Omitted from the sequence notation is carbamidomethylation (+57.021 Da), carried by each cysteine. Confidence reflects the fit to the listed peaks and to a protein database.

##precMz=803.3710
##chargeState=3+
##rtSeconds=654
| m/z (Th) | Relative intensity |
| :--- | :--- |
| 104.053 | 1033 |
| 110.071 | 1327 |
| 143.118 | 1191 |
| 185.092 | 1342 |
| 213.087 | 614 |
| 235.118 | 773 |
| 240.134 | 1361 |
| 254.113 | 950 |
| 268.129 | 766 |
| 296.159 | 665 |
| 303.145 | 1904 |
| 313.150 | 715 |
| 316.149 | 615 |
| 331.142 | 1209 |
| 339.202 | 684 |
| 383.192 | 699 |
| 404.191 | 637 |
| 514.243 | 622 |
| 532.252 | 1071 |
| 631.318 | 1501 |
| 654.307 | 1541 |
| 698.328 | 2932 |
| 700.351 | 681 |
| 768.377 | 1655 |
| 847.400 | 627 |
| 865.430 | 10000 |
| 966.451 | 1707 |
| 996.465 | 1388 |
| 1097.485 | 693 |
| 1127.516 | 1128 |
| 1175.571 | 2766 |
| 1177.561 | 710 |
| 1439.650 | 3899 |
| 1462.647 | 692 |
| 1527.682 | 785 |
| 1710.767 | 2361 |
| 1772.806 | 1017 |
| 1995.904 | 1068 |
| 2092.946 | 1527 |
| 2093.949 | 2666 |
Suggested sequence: LSDPPTSPSSPSQMMPHVQTHF
Match probability: 0.99
Mods: none
Theoretical neutral mass: 2407.0937 Da
Precursor error: -1.0 ppm
Share of listed intensity explained: 72%
Interpreted peaks:
865.430	y(7)
1439.650	y(12)
698.328	b(7)
2093.949	y(19) M+1
1710.767	y(15)
303.145	y(2)
768.377	y(6)
2092.946	y(19)
631.318	y(5)
996.465	y(8)
185.092	internal-SP
110.071	imm. H
1127.516	y(9)
532.252	y(4)
1995.904	y(18)
104.053	imm. M
235.118	internal-PH
313.150	internal-PSQ
383.192	internal-PPTS
700.351	internal-PHVQTH
296.159	internal-PPT
404.191	y(3)
514.243	y(4)-H2O
316.149	b(3)
213.087	internal-DP

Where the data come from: Deep-scale proteomes of cell line models used in SARS-CoV-2 research (Calu-3, Caco-2, ACE2-transfected A549, Vero E6) and proteome changes upon viral infection of Vero E6 cells, reanalysed here. Digestion protease: trypsin. Source instrument: Orbitrap Fusion Lumos.